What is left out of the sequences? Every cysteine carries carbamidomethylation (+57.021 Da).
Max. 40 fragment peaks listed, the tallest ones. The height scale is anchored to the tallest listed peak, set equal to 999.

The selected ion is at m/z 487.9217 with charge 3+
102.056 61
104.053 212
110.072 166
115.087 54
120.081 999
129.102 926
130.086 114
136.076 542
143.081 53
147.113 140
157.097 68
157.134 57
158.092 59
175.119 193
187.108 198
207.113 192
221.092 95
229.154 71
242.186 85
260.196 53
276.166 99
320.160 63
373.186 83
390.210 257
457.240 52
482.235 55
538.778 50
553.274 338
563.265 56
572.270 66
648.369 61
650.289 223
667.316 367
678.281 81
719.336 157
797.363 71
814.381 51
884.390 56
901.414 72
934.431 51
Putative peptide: LKYGVSFNYNTR
Conf.: near certain, 98%
Other possibilities: none
Elemental formula: C67H100N18O19
Calculated mass: 1460.7412 Da
Error: +1.4 ppm
Share of listed intensity explained: 74%
From protein: Membrane protein (MXAN_6520, Q1CY80)
Location: 496-507
Organism: Myxococcus xanthus
Observed mass: 1460.743 Da
Matched peaks: 175.119 y1, 276.166 y2, 390.210 y3, 553.274 y4, 667.316 y5, 814.381 y6, 901.414 y7, 242.186 b2, 648.369 b6, 158.092 y1-NH3, 373.186 y3-NH3, 650.289 y5-NH3, 797.363 y6-NH3, 884.390 y7-NH3, 129.102 internal-GV-CO, 157.097 internal-GV, 187.108 internal-VS, 221.092 internal-YG, 320.160 internal-YGV, 120.081 imm(F), 136.076 imm(Y)

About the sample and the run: The sample was obtained from Myxococcus xanthus DK 1622. Sample details: strain: DK1622 derivative. The digesting enzyme was trypsin. Tandem mass spectra were obtained on Q Exactive.